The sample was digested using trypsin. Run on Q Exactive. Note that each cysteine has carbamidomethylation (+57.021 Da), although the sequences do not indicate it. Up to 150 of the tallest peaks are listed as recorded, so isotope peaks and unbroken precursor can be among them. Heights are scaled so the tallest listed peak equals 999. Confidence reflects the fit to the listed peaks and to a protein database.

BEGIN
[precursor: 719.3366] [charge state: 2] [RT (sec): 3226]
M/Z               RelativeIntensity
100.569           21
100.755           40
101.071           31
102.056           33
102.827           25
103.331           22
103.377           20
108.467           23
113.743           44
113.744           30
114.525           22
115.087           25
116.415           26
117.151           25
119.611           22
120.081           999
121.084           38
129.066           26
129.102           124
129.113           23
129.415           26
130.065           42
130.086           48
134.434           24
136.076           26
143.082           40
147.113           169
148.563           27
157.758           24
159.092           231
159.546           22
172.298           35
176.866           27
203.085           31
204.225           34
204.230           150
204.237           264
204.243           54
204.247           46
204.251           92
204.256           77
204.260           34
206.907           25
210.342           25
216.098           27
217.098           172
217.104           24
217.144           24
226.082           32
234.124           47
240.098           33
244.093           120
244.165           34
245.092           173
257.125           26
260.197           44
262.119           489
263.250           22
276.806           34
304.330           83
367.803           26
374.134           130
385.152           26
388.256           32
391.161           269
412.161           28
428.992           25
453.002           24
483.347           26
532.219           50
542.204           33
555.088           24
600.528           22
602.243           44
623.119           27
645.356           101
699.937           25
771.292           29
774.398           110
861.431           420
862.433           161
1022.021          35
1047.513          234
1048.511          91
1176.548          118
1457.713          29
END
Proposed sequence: FNEWSEEQQIK
Conf.: confident
PTMs: none
Elemental formula: C64H92N16O22
Theoretical neutral mass: 1436.6572 Da
Intensity explained: 64%
Bond coverage: 8 of 10
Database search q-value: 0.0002
Measured neutral mass: 1436.659 Da
Order not shown by the fragments: F1-N2, E7-Q8
Assigned peaks: imm(F) at 120.08 | b2 at 262.12 | y7 at 861.43 | b3 at 391.16 | y8 at 1047.51 | imm(W) at 159.09 | b2-NH3 at 245.09 | y1 at 147.11 | y7 13C at 862.43 | b3-NH3 at 374.13 | y1-H2O at 129.10 | NE internal at 244.09 | y9 at 1176.55 | y6 at 774.40 | y5 at 645.36 | y8 13C at 1048.51 | y1-NH3 at 130.09 | a2 at 234.12 | y2 at 260.20 | imm(F) 13C at 121.08 | imm(E) at 102.06 | y3 at 388.26 | NE-H2O internal at 226.08 | imm(Q) at 101.07 | NE-CO internal at 216.10 | QQ internal at 257.13